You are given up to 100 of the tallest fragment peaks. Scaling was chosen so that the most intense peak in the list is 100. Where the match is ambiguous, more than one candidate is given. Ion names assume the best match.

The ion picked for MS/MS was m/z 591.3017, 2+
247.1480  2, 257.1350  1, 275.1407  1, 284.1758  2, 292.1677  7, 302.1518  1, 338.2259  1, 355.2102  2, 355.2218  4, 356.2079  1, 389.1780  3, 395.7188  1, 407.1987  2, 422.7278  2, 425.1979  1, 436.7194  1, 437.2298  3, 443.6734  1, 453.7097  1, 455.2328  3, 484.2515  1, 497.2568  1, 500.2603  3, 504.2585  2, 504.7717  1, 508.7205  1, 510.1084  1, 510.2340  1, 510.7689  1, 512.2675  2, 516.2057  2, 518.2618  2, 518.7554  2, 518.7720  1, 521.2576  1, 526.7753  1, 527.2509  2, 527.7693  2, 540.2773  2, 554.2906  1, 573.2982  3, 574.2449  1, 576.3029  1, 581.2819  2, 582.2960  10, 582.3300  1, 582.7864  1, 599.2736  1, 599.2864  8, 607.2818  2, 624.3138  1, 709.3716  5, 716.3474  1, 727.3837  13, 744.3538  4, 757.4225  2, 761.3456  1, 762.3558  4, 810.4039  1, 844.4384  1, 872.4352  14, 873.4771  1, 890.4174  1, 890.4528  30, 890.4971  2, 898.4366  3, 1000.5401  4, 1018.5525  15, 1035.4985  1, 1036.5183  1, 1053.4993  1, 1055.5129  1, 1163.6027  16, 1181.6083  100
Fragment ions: 284.1758: y2 +HK, 355.2102: y3 +A, 484.2515: y4 +E, 599.2736: y5 +D, 727.3837: y6 +K, 890.4528: y7 +Y, 1018.5525: y8 +K, 292.1677: b2 +YK, 455.2328: b3 +Y, 898.4366: b7, 1035.4985: b8 +H, 518.2618: b8++, 581.2819: y5-H2O, 709.3716: y6-H2O, 872.4352: y7-H2O, 436.7194: y7-H2O++, 1000.5401: y8-H2O, 275.1407: b2-NH3, 437.2298: b3-H2O, 582.2960: prec-H2O++, 582.7864: prec-NH3++, 1181.6083: prec, 407.1987: internal-YKD
Candidate sequences:
#1 YKYKDEAHK	very strong
Modified residues: none | Elemental formula: C54H80N14O16 | Bond coverage: 8 of 8 | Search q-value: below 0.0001 | Species: Arabidopsis thaliana | Precursor neutral mass: 1180.589 Da

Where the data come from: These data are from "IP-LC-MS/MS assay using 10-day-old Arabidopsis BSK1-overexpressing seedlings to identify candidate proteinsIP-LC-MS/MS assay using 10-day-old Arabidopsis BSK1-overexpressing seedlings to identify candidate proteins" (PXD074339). The biological material was derived from Arabidopsis thaliana. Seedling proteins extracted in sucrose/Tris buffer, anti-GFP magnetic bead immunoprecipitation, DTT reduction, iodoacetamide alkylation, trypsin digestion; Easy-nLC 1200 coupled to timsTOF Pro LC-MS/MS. The sample: material: seedlings; time: 10 days; extract: anti-GFP immunoprecipitation. Proteolytic enzyme: trypsin. Measured on timsTOF Pro (CID).